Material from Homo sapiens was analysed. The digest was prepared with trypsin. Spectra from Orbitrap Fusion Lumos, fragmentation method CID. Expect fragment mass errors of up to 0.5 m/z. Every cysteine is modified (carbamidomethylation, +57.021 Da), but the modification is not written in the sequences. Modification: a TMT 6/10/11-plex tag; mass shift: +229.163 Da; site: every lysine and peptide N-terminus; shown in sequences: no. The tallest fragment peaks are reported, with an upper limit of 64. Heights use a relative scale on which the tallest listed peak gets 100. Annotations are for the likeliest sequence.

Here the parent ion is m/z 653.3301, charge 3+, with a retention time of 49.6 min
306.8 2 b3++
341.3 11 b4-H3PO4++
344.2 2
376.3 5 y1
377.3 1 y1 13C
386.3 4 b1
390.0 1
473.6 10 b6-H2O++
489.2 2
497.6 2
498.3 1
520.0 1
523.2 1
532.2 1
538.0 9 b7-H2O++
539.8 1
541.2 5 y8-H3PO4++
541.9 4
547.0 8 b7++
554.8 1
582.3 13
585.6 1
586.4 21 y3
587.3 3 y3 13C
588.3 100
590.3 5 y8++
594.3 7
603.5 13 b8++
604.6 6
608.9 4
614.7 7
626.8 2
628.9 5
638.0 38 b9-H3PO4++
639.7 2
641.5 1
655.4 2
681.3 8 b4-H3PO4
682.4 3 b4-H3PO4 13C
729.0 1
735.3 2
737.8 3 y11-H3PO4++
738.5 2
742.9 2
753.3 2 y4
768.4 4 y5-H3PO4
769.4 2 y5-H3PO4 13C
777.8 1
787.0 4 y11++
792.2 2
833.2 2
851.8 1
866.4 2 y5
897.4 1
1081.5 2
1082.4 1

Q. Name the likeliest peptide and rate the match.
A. RPES[Phospho]PSEIS[Phospho]PIK [99%]